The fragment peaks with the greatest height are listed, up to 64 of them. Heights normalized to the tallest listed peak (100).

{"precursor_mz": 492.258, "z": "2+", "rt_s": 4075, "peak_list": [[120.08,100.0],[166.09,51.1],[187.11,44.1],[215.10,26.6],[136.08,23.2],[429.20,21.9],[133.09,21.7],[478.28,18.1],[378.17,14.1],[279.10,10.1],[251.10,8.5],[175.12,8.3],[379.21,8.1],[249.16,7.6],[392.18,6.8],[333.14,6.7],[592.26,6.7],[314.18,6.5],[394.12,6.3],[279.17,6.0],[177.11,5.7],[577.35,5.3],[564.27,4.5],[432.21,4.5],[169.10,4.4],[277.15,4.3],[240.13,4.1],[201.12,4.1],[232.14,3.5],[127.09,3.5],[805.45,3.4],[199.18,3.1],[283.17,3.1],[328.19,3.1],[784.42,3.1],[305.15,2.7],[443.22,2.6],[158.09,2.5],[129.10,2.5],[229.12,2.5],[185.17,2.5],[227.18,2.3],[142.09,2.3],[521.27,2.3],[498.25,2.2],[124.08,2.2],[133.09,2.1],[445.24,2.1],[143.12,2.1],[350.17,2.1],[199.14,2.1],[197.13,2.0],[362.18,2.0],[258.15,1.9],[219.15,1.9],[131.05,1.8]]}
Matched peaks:
166.09: y(1)
279.17: y(2)
215.10: b(2)
429.20: b(4)
592.26: b(5)
187.11: a(2)
564.27: a(5)
199.14: internal VV
199.18: internal II-CO
227.18: internal II
249.16: internal YI-CO
251.10: internal DY-CO
277.15: internal YI
279.10: internal DY
378.17: internal VDY
392.18: internal DYI
120.08: imm F
136.08: imm Y
First choice: DVVDYIIF, probability 99%
Modified residues: none
Theoretical neutral mass: 982.5011 Da
Matched intensity: 67%
Organism: Mus musculus

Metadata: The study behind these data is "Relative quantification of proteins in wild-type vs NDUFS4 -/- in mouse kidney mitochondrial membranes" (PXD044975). The specimen is from Mus musculus. Sample conditions: material: kidney mitochondrial membranes; genotype: wild type; health: healthy; time: age 4-5 weeks. The proteins underwent trypsin digestion. Tandem mass spectra were obtained on Q Exactive HF by means of HCD fragmentation.